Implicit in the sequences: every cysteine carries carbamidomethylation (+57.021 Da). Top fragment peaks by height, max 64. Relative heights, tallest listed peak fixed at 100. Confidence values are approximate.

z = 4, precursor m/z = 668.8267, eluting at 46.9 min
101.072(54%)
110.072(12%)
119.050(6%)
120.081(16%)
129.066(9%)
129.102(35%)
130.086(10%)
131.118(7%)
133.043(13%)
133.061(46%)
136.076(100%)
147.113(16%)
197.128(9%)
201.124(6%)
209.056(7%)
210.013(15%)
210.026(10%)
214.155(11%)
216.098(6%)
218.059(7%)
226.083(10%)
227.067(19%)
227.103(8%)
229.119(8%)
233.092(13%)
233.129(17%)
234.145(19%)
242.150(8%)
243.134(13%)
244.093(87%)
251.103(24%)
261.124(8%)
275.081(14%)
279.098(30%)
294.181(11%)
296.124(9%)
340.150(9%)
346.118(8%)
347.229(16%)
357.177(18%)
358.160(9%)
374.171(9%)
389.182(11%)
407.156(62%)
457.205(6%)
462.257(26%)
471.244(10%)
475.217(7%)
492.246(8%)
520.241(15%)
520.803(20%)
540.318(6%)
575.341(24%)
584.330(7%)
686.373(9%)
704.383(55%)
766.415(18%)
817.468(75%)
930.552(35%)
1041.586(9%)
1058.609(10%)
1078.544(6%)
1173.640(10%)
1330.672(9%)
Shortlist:
  DQICGGALYNHIYESGKPEFVFK (prob. 0.90)
PTMs: only the fixed ones
Molecular formula: C122H178N30O36S
Monoisotopic mass: 2671.2741 Da
Mass error: +1.4 ppm
Intensity explained: 42%
Bond coverage: 9 of 22
Residues the ladder does not order: D1-Q2, G5-I12, Y13-K17, P18-E19
What each peak is: 147.113: y1+ +K; 294.181: y2+ +F; 197.128: y3++ +V; 540.318: y4+ +F; 766.415: y6+ +PE; 1330.672: y11+; 1078.544: y19++; 244.093: b2+ +DQ; 357.177: b3+ +I; 129.102: y1-H2O+; 130.086: y1-NH3+; 226.083: b2-H2O+; 227.067: b2-NH3+; 340.150: b3-NH3+; 216.098: a2+; 242.150: int GAL; 275.081: int CGG; 346.118: int CGGA; 374.171: int PEF; 101.072: imm(Q); 110.072: imm(H); 120.081: imm(F); 133.043: imm(C(cam)); 136.076: imm(Y)

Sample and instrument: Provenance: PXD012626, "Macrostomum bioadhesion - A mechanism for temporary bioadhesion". Species: Macrostomum lignano. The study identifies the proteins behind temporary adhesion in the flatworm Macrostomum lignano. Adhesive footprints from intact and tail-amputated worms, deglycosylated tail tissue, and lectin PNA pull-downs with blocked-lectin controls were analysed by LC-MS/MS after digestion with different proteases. Experimental condition: strain: DV1; material: tail tissue; extract: deglycosylated. Digestion enzyme: trypsin. Mass spectrometer: Q Exactive. Fragmentation method: HCD.